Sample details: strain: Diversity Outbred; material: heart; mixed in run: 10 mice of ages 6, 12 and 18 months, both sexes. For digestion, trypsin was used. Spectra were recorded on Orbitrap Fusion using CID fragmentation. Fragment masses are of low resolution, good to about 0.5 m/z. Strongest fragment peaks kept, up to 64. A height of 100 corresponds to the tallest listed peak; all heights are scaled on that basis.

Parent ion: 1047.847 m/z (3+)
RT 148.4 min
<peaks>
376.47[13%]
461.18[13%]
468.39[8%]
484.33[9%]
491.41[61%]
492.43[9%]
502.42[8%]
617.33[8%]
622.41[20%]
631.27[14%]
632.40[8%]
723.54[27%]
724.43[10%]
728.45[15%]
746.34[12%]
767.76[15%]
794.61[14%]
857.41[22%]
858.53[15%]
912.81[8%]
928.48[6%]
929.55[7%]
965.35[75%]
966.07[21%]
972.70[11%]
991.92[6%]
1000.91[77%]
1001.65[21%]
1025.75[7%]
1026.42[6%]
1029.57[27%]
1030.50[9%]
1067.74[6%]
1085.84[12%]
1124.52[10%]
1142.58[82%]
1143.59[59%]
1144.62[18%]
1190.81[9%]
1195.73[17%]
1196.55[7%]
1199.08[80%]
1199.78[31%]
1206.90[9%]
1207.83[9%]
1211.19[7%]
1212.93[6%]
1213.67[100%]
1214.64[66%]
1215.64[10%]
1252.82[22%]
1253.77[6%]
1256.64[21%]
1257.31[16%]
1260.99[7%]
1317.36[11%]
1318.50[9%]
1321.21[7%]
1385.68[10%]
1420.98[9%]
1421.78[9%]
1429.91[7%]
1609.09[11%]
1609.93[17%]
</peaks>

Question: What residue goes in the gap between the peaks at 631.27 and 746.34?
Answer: The step is 115.07; aspartate (D) has residue mass 115.03 and matches it.

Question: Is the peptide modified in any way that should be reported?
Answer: Modified: yes (acetylation on the N-terminus, carbamidomethylation on C23 and a TMT 6/10/11-plex tag on K29).

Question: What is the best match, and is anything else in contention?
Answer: [Acetyl]-SGVSEEDPEGLAPQGLPALGGAC[Carbamidomethyl]LATMDK[TMT6plex] (99%)

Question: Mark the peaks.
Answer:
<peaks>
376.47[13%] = y1
461.18[13%] = ?
468.39[8%] = ?
484.33[9%] = b5-H2O
491.41[61%] = y2
492.43[9%] = y2 isotope
502.42[8%] = b5
617.33[8%] = ?
622.41[20%] = y3
631.27[14%] = b6
632.40[8%] = ?
723.54[27%] = y4
724.43[10%] = y4 isotope
728.45[15%] = b7-H2O
746.34[12%] = b7
767.76[15%] = y13^2+
794.61[14%] = y5
857.41[22%] = ?
858.53[15%] = ?
912.81[8%] = ?
928.48[6%] = ?
929.55[7%] = ?
965.35[75%] = y17^2+
966.07[21%] = ?
972.70[11%] = ?
991.92[6%] = ?
1000.91[77%] = y18^2+
1001.65[21%] = ?
1025.75[7%] = ?
1026.42[6%] = ?
1029.57[27%] = b10
1030.50[9%] = b10 isotope
1067.74[6%] = y7
1085.84[12%] = y20^2+
1124.52[10%] = b11-H2O
1142.58[82%] = b11
1143.59[59%] = b11 isotope
1144.62[18%] = ?
1190.81[9%] = ?
1195.73[17%] = y9
1196.55[7%] = y9 isotope
1199.08[80%] = y22^2+
1199.78[31%] = ?
1206.90[9%] = ?
1207.83[9%] = ?
1211.19[7%] = ?
1212.93[6%] = ?
1213.67[100%] = b12
1214.64[66%] = b12 isotope
1215.64[10%] = ?
1252.82[22%] = y10
1253.77[6%] = y10 isotope
1256.64[21%] = y23^2+
1257.31[16%] = ?
1260.99[7%] = b26^2+
1317.36[11%] = b27-H2O^2+
1318.50[9%] = ?
1321.21[7%] = ?
1385.68[10%] = y25^2+
1420.98[9%] = ?
1421.78[9%] = ?
1429.91[7%] = ?
1609.09[11%] = ?
1609.93[17%] = ?
</peaks>